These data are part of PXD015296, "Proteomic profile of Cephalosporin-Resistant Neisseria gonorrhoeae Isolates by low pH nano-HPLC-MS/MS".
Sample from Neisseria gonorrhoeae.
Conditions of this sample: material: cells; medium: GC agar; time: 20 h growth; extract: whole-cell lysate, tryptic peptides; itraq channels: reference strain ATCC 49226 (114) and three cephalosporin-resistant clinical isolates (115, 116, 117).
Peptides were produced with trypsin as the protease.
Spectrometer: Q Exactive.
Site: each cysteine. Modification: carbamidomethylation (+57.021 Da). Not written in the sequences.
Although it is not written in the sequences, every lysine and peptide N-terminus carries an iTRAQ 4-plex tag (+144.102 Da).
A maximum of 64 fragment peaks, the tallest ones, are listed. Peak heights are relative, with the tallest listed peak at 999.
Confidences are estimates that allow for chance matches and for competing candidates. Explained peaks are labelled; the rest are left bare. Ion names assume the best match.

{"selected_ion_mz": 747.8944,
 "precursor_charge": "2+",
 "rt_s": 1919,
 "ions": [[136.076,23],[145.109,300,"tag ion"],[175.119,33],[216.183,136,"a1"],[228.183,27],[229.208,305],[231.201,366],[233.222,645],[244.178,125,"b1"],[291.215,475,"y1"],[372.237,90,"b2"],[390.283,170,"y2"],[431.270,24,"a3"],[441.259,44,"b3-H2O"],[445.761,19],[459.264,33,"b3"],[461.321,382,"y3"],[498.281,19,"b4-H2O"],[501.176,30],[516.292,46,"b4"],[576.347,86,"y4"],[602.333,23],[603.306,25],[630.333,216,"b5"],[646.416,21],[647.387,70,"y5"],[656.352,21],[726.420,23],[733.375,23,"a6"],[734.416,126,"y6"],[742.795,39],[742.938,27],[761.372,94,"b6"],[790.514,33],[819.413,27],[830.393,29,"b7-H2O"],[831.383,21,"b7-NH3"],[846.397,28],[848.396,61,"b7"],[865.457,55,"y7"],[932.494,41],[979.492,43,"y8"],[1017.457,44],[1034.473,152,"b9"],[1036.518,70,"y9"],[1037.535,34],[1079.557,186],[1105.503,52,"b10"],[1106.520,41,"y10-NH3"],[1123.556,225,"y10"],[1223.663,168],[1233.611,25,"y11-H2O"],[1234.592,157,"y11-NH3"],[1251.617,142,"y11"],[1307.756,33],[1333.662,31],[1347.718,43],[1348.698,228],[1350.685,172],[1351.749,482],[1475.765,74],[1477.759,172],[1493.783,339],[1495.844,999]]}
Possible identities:
#1 VQSGNMSADAVK (high, 99%)
Modified residues: only the fixed ones; Elemental formula: C56[13C]6H107N17[15N]2O21S; Calculated mass: 1493.7752 Da; Mass error: -0.6 ppm; Matched intensity: 43%; Bonds covered: 11 of 11; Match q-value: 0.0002; Neutral mass: 1493.774 Da